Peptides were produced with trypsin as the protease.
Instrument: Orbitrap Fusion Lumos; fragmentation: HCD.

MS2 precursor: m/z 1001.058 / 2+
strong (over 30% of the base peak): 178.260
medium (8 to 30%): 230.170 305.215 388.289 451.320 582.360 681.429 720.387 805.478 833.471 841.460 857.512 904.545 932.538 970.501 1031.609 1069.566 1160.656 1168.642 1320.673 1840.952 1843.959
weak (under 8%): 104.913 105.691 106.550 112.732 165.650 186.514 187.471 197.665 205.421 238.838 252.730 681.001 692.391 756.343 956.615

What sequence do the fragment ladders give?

Charge 2+ and m/z 1001.058 put the neutral mass of the precursor at 2000.101 Da.

y series | from C-terminus | start H2O + H+ (19.018):
y1 451.320: +432.302 = K(+304.21)
y2 582.360: +131.040 = M
y3 681.429: +99.069 = V
y4 841.460: +160.031 = C(+57.02)
y5 970.501: +129.041 = E
y6 1069.566: +99.065 = V
y7 1168.642: +99.076 = V
From the last y ion to the whole peptide (MH+): 832.47 = a stretch of undetermined residues

Take a proton (1.007) as the start and read the b series from the N-terminus:
b? 720.387: +719.380 = a stretch of undetermined residues
b? 833.471: +113.084 = L/I
b? 932.538: +99.067 = V
b? 1031.609: +99.071 = V
b? 1160.656: +129.047 = E
b? 1320.673: +160.017 = C(+57.02)
Between the last b ion and the whole peptide (MH+ - H2O): 662.43 = a stretch of undetermined residues

These singly charged ions give only part of the sequence: <719.380>LVVEC(cam)VMK(tmtpro). Read L as L or I.

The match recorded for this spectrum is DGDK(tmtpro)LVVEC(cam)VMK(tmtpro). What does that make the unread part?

The gap of 719.380 is DGDK(tmtpro), calculated 719.377.
The whole peptide comes to 2000.093 Da, against 2000.101 measured.

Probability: 99%
Assigned peaks: 1069.57 [y6+]; 833.47 [b5+]; 451.32 [y1+]; 582.36 [y2+]; 932.54 [b6+]; 305.22 [cleaved tag]; 841.46 [y4+]; 720.39 [b4+]; 805.48 [a5+]; 681.43 [y3+]; 1160.66 [b8+]; 970.50 [y5+]; 1031.61 [b7+]; 1168.64 [y7+]; 904.55 [a6+]; 1320.67 [b9+]; 857.51 [y9++]; 692.39 [a4+]